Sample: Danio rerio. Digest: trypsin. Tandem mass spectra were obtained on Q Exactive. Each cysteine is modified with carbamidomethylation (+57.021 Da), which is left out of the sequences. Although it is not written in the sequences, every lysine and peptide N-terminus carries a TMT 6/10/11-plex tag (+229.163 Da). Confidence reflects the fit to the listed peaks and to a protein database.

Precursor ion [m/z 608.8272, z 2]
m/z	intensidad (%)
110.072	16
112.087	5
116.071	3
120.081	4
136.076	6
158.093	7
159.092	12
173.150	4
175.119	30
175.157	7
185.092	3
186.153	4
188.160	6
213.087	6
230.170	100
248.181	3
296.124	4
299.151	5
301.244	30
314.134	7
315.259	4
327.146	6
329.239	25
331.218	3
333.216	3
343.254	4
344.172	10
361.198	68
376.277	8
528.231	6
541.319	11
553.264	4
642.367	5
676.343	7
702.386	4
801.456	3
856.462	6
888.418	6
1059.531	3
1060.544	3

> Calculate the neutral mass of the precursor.
Subtract 1.00728 from the m/z and multiply the result by 2: 1215.640 Da.

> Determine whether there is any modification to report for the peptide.
No reportable modification.

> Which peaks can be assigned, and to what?
112.087 [imm R-NH3], 158.093 [y1-NH3], 159.092 [imm W], 175.119 [y1], 185.092 [int. PD-CO], 213.087 [int. PD], 230.170 [tag ion], 296.124 [int. PDT-H2O], 301.244 [a1], 314.134 [int. PDT], 329.239 [b1], 344.172 [y2-NH3], 361.198 [y2], 528.231 [int. PDTVD], 541.319 [b3], 642.367 [b4], 676.343 [y5], 856.462 [b6], 888.418 [y7]

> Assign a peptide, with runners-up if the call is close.
VPDTVDWR, 98%

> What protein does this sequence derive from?
Cathepsin L.1 isoform X1 (ctsl.1, A0A8M2B577), residues 118 to 125.

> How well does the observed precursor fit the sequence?
Error in ppm: -4.3 (calculated m/z 608.8298).

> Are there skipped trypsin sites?
None.